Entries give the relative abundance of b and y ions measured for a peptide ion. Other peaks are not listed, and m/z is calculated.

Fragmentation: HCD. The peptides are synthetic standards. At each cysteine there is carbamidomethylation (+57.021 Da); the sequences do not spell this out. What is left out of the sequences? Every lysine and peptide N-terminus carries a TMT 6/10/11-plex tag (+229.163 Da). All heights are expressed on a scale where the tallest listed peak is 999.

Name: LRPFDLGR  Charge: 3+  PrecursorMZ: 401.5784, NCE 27
175.119	130	y1
232.140	90	y2
250.181	390	b2(2+)
343.254	80	b1
345.224	639	y3
352.690	170	y6(2+)
372.242	30	b4(2+)
429.755	999	b5(2+)
460.251	330	y4
486.297	100	b6(2+)
499.355	20	b2
514.808	290	b7(2+)
607.320	70	y5
704.373	150	y6

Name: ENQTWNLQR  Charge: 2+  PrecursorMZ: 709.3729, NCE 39
175.119	999	y1
303.178	160	y2
359.213	490	b1
409.219	20	y6(2+)
416.262	120	y3
473.256	240	b2
530.305	110	y4
601.314	320	b3
702.362	549	b4
716.384	130	y5
817.432	130	y6
888.441	160	b5
945.490	70	y7
1002.484	330	b6
1059.533	250	y8
1115.568	110	b7
1243.627	110	b8

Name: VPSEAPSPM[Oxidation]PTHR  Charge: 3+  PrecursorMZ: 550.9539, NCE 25
175.119	40	y1
255.643	40	y4(2+)
312.178	20	y2
329.239	110	b1
377.687	929	y6(2+)
421.203	50	y7(2+)
469.729	719	y8(2+)
505.248	180	y9(2+)
510.278	290	y4
513.323	50	b3
642.366	559	b4
657.314	40	y5
661.812	20	y12(2+)
713.403	999	b5
738.871	10	b12(2+)
754.366	430	y6
841.398	130	y7
897.488	290	b7
938.451	260	y8

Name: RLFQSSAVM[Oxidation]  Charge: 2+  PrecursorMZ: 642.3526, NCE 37
166.053	569	y1
265.122	110	y2
386.271	80	b1
387.745	70	b4(2+)
431.261	120	b5(2+)
474.777	809	b6(2+)
499.355	30	b2
510.295	999	b7(2+)
559.830	370	b8(2+)
646.424	50	b3
774.482	70	b4
861.514	50	b5
948.546	260	b6
1019.584	619	b7
1118.652	110	b8

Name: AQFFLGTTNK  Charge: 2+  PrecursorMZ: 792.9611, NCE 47
301.207	869	b1
376.276	180	y1
429.266	999	b2
490.319	120	y2
576.334	480	b3
591.366	90	y3
692.414	40	y4
723.403	240	b4
749.435	70	y5
836.487	60	b5
862.520	30	y6
893.508	50	b6
994.556	10	b7

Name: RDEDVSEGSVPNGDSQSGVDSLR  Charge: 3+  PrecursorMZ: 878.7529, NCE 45
175.119	440	y1
251.153	150	b2(2+)
288.203	50	y2
315.674	100	b3(2+)
373.188	999	b4(2+)
375.235	709	y3
386.271	100	b1
422.722	70	b5(2+)
466.238	150	b6(2+)
490.262	100	y4
501.298	140	b2
530.759	160	b7(2+)
559.270	380	b8(2+)
602.786	100	b9(2+)
630.341	100	b3
646.352	140	y6
733.384	220	y7
745.368	519	b4
844.436	130	b5
861.442	80	y8
931.468	90	b6
948.474	410	y9
1060.511	100	b7
1117.532	80	b8
1120.523	130	y11
1204.564	100	b9
1234.566	100	y12
1331.619	210	y13

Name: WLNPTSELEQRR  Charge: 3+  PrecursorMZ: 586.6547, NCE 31
175.119	454	y1
230.143	726	y3(2+)
351.206	545	y5(2+)
416.250	182	b1
529.334	272	b2
558.294	182	y9(2+)
615.315	91	y10(2+)
643.377	999	b3
671.857	272	y11(2+)
792.423	454	b11(2+)
917.480	91	y7
1057.552	272	b7
1299.678	182	b9